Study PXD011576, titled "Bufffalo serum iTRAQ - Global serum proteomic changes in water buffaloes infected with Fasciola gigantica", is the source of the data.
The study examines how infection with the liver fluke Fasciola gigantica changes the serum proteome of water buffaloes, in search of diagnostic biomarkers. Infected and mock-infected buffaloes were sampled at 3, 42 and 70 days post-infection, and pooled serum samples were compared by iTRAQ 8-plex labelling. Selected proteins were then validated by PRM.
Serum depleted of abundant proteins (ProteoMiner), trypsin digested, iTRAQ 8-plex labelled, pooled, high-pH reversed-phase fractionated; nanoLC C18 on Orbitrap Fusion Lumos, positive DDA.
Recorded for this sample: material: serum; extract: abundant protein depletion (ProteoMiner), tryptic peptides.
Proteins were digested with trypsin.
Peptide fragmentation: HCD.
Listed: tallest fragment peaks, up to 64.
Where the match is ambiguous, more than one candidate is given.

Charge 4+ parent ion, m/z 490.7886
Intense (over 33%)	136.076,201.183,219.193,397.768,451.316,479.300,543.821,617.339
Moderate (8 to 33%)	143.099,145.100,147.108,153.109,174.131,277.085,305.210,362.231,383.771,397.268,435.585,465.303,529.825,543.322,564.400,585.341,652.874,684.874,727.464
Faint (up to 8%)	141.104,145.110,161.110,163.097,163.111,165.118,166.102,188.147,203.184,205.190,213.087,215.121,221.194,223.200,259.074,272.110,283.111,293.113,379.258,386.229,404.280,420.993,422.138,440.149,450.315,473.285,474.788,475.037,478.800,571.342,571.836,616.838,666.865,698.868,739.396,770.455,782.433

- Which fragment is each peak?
  451.316  y1
564.400  y2
727.464  y3
362.231  b1
397.768  b2²⁺
479.300  b3²⁺
543.821  b4²⁺
617.339  b5²⁺
698.868  b6²⁺
474.788  precursor-CH4SO⁴⁺
259.074  internal EM(ox)-H2O
277.085  internal EM(ox)
293.113  internal YE
422.138  internal YEM(ox)-H2O
440.149  internal YEM(ox)
136.076  imm. Y
305.210  intact tag
475.037  precursor-CH4SO⁴⁺ M+1

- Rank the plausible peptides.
  (itraq8)-GK(itraq8)YEM(ox)YLK(itraq8), probability 0.99

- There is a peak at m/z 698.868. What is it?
  The peak at m/z 698.868 is the ion b6²⁺, which here means the first 6 residues (GKYEMY), charge 2+.

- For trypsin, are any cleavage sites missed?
  1: after K2.

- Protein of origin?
  Inter-alpha-trypsin inhibitor heavy chain H3 (ITIH3, P56652), residues 165 to 172.

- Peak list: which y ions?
  y1, y2 and y3.